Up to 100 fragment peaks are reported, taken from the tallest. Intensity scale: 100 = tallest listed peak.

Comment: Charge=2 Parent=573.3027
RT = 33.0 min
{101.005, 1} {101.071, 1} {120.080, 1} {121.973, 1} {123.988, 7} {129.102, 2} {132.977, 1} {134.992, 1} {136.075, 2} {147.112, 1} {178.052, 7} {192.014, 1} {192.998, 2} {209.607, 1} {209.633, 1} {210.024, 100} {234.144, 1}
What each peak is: [(147.112, "y(1)"), (129.102, "y(1)-H2O"), (101.071, "Q immonium")]
Putative peptide: ANQAEVMAALK [possible]

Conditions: For digestion, trypsin was used. Analysis was carried out on Q Exactive HF.